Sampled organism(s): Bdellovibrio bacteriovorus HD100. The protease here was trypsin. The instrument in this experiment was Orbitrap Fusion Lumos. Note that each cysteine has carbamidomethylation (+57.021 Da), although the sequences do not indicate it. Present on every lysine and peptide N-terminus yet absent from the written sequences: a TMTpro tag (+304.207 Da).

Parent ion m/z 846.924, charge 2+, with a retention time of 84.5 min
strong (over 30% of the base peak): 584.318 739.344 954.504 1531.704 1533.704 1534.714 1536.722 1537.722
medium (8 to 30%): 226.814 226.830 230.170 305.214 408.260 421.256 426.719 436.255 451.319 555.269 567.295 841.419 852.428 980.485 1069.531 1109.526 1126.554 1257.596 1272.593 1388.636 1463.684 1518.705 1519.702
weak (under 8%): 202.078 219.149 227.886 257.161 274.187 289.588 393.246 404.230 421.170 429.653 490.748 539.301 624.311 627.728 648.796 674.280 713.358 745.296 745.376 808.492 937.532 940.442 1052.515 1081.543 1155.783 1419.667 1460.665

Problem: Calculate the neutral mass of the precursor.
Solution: A neutral mass of 1691.833 Da follows from (m/z − 1.00728) × 2.

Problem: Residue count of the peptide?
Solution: It has 11 residues.

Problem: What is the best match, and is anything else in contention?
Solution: MMGDIQEYFVR 0.99

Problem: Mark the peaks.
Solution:
- y2-NH3, 257.161
- y2, 274.187
- whole tag, 305.214
- y3-NH3, 404.230
- a1, 408.260
- int. QEY, 421.170
- y3, 421.256
- b1, 436.255
- a2, 539.301
- y9-NH3^2, 555.269
- b2, 567.295
- y4, 584.318
- b3, 624.311
- y5, 713.358
- b4, 739.344
- y6, 841.419
- b5, 852.428
- y7, 954.504
- b6, 980.485
- y8-NH3, 1052.515
- y8, 1069.531
- b7, 1109.526
- y9, 1126.554
- y10, 1257.596
- b8, 1272.593
- b9, 1419.667

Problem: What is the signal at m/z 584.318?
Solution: mz=584.318; ion=y4; description=the last 4 residues (YFVR), charge 1+

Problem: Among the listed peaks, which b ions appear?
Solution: b1, b2, b3, b4, b5, b6, b7, b8 and b9.